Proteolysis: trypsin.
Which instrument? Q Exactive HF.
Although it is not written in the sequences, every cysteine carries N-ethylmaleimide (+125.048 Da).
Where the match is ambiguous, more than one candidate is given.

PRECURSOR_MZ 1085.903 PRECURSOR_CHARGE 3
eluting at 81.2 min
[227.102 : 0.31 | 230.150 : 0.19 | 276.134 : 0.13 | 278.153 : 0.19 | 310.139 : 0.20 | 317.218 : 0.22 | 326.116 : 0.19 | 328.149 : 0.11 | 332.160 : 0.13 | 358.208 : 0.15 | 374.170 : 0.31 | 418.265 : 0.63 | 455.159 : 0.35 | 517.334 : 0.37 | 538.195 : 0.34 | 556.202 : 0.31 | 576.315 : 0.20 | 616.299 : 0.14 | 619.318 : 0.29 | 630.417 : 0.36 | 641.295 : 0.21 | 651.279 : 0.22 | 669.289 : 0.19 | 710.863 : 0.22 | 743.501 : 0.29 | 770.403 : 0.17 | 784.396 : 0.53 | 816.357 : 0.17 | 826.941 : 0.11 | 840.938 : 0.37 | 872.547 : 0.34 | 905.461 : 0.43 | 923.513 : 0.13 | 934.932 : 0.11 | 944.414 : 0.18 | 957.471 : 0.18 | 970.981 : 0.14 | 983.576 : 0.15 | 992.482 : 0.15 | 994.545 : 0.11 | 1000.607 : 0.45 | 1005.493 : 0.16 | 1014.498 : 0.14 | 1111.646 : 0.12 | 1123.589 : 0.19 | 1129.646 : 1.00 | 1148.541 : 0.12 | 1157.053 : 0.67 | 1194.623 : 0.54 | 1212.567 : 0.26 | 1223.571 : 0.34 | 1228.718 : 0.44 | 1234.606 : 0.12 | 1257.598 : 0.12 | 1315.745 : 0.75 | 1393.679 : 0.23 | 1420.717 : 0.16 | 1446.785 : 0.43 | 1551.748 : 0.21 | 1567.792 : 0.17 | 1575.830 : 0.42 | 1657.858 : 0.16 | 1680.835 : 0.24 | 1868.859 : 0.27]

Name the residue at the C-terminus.
K, lysine.

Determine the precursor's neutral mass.
Evaluating 3 × (m/z − 1.00728) gives 3254.687 Da.

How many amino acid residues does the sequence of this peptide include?
It contains 29 residues.

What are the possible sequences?
TKQFAPIHAEAPEFIEMSVEQEILVTGIK
Match probability: 99%

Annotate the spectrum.
int. PE 227.10
b2 230.15
int. QF 276.13
y3 317.22
b3 358.21
int. PEF 374.17
y4 418.27
y5 517.33
b5 576.32
int. PEFIE 616.30
int. PIHAEA 619.32
y6 630.42
b13(2+) 710.86
y7 743.50
b14(2+) 784.40
b15(2+) 840.94
y8 872.55
b16(2+) 905.46
b8 923.51
b17(2+) 970.98
y9-NH3 983.58
b9 994.55
y9 1000.61
b18-H2O(2+) 1005.49
b18(2+) 1014.50
b10 1123.59
y10 1129.65
b11 1194.62
y11 1228.72
y12 1315.75
b13 1420.72
y13 1446.79
b14 1567.79
y14 1575.83
Probable co-eluting peptide: CPETLFQPSFIGMESAGIHETTYNSIMK/3 at m/z 1086.17, with y2 278.15, b2 326.12, b3 455.16, b5 669.29, b6 816.36, b7 944.41, y8 957.47, y10 1223.57, y12 1393.68, y14 1551.75, y17 1868.86